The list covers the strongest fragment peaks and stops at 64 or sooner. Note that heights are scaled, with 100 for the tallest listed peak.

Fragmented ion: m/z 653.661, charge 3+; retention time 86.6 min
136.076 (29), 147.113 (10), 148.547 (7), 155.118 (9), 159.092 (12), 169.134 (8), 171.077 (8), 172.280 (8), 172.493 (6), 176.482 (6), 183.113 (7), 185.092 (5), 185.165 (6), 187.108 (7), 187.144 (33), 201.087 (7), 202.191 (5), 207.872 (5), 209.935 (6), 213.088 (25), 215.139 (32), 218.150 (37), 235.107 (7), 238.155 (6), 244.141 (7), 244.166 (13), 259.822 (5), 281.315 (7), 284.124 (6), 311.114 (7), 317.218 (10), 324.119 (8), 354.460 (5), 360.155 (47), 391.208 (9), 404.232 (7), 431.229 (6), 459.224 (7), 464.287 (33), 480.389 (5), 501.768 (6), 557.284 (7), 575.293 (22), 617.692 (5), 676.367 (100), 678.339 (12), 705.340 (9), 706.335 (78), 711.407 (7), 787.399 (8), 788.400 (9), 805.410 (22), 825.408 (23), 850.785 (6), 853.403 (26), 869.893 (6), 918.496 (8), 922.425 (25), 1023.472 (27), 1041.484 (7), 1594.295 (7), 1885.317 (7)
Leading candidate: SRFPSMFSTLEPDFVAK - confident
Modifications: none; Calculated monoisotopic mass: 1957.9608 Da; Explained intensity: 70%; Backbone bonds with an ion: 12 of 16; Residues whose order the peaks leave open: S1-R2, P4-S5, S8-T9, P12-D13
Annotation:
147.113 y1
218.150 y2
317.218 y3
464.287 y4
676.367 y6
805.410 y7
918.496 y8
244.141 b2
391.208 b3
575.293 b5
706.335 b6
853.403 b7
1041.484 b9
787.399 y7-H2O
557.284 b5-H2O
922.425 b8-H2O
1023.472 b9-H2O
678.339 a6
825.408 a7
185.092 int. PS
187.144 int. TL-CO
213.088 int. PD
215.139 int. TL
235.107 int. FS
360.155 int. PDF
459.224 int. PDFV

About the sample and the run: The proteins were cleaved with trypsin. MS/MS acquired on Q Exactive.